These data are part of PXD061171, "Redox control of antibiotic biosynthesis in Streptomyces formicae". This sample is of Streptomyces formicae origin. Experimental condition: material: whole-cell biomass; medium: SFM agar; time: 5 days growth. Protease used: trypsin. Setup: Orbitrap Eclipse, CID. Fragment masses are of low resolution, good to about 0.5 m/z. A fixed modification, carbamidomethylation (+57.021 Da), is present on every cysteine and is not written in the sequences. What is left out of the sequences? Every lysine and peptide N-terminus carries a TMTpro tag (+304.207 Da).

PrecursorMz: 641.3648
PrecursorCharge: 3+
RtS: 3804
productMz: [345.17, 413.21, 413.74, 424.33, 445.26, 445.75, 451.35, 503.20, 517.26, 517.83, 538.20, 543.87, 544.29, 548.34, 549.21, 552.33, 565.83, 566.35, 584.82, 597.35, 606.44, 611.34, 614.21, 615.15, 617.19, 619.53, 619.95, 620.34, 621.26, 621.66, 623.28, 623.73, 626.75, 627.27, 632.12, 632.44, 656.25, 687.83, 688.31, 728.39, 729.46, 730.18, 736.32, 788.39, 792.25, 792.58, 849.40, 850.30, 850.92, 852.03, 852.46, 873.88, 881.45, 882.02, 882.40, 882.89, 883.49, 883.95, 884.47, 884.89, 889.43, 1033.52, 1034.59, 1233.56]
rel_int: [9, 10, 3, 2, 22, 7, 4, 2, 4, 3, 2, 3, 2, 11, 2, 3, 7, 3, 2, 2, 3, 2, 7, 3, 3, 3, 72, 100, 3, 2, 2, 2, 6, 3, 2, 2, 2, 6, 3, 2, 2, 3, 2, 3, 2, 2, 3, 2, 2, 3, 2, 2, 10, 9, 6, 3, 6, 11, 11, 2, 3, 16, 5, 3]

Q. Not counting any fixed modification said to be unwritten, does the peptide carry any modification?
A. Yes, this peptide has oxidation on M9.

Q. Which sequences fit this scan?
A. RLDGTWPPM(+15.99)PK (very high)

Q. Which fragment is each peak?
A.
345.17 b3++
445.26 y5++
451.35 y1
517.26 b6++
548.34 y2
549.21 y2 M+1
565.83 b7++
687.83 b9++
728.39 b4-H2O
792.58 y4
889.43 y5
1033.52 b6
1034.59 b6 M+1
1233.56 y8

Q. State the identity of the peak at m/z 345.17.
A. The ion observed at m/z 345.17 is b3++. It represents the first 3 residues (RLD), charge 2+.

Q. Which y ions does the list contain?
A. y1, y2, y4, y5 and y8.